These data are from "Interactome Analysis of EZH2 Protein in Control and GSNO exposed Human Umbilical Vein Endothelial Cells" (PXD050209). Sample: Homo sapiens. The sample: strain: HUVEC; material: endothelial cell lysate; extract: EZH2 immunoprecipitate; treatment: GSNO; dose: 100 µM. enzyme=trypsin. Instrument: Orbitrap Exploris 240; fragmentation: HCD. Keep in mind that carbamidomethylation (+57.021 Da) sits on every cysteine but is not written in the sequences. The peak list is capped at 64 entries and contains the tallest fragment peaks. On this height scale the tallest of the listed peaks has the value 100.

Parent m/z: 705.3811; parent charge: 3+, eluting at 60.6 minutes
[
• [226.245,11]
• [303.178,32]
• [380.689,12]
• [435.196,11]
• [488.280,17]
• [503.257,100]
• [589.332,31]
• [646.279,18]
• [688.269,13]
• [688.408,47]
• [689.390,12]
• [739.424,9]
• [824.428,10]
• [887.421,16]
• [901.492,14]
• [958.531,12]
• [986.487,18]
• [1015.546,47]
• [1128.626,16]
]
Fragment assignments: 488.280 -> y5; 503.257 -> KYPN internal; 589.332 -> y6; 646.279 -> b5; 887.421 -> b7; 901.492 -> y9; 958.531 -> y10; 986.487 -> b8; 1015.546 -> y11; 1128.626 -> y12
Hits: {"(+27.99)-DKYPNLQVIGGNVVTAAQAK": 0.35}
Observed mass: 2113.121 Da